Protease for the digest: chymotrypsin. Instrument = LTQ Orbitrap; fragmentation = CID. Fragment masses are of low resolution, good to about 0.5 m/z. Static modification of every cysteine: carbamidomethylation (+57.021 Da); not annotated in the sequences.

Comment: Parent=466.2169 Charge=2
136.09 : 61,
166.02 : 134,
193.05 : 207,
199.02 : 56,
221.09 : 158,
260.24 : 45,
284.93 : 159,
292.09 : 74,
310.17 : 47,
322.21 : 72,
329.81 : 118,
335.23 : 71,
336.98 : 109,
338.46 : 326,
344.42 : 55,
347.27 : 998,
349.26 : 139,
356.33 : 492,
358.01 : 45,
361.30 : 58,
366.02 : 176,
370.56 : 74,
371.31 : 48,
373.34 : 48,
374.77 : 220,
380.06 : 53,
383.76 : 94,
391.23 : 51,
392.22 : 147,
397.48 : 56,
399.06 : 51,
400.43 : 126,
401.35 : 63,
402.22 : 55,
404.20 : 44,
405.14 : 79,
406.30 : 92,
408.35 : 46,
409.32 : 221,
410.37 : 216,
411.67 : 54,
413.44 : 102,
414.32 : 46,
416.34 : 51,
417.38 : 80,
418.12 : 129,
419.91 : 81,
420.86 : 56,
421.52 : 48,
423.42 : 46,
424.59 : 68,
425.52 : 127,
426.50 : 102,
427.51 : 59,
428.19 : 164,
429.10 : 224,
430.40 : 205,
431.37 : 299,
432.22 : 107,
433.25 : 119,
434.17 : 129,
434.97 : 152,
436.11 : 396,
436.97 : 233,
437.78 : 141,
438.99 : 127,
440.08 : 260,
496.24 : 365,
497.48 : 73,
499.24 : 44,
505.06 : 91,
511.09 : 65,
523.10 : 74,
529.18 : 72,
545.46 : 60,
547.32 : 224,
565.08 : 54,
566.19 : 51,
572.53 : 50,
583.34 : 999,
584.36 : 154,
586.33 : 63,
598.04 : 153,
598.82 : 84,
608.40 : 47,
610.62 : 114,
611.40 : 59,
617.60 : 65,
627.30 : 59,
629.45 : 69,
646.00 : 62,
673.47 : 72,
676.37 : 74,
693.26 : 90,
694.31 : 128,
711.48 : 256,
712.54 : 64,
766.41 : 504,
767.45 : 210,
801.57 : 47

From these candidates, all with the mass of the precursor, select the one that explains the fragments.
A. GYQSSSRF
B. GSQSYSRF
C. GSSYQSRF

Answer: A
Ion types: b and y; matched: 16 for A, 10 for B and 8 for C.

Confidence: secure
Ions assigned:
166.02 → y1
322.21 → y2
409.32 → y3
496.24 → y4
583.34 → y5
711.48 → y6
356.33 → y6^2
221.09 → b2
349.26 → b3
436.11 → b4
766.41 → b7
391.23 → y3-18
392.22 → y3-17
193.05 → a2
136.09 → immonium Y
584.36 → y5 isotope
712.54 → y6 isotope
767.45 → b7 isotope